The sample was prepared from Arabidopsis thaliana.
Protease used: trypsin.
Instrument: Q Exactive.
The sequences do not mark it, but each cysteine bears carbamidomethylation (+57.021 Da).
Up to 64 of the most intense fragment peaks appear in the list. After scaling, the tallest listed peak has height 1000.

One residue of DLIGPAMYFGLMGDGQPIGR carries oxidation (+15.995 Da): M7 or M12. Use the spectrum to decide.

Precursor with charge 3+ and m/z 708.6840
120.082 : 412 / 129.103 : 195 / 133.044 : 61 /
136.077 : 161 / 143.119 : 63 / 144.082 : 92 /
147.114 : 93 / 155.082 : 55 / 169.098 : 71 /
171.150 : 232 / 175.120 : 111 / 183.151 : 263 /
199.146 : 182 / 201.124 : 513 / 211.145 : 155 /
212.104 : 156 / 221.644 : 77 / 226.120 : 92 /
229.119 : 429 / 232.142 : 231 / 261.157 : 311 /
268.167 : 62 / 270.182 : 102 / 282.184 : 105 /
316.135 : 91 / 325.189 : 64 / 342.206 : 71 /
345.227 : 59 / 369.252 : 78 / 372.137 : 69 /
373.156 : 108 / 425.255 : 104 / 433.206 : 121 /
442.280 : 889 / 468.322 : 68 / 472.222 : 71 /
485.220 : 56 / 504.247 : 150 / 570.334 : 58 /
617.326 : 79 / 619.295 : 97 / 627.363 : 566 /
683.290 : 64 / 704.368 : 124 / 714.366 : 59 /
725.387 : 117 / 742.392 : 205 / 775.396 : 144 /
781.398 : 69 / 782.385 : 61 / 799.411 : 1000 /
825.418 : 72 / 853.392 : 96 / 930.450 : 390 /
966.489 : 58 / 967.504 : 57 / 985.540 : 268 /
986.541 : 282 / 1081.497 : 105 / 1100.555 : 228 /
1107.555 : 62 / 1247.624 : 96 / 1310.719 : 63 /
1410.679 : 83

The site of modification is M7; the peptide is DLIGPAM[+15.9949]YFGLMGDGQPIGR. Take y9 at 930.450, b10 at 1081.497 and y11 at 1100.555: this evidence fits M7 and not M12.

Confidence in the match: 99%
Matched peaks:
mz,ion
120.08,F immonium
136.08,Y immonium
155.08,internal GP
169.10,internal PA
175.12,y1
183.15,internal PI-CO
201.12,a2
211.15,internal PI
221.64,y4²⁺
226.12,internal QP
229.12,b2
232.14,y2
268.17,internal IGP
316.14,internal PAM[+15.9949]
342.21,b3
345.23,y3
373.16,internal GPAM[+15.9949]
425.26,y4-NH3
442.28,y4
570.33,y5
627.36,y6
683.29,internal PAM[+15.9949]YFG
714.37,b7
742.39,y7
781.40,y8-H2O
782.39,y8-NH3
799.41,y8
930.45,y9
1081.50,b10
1100.56,y11
1247.62,y12
1410.68,y13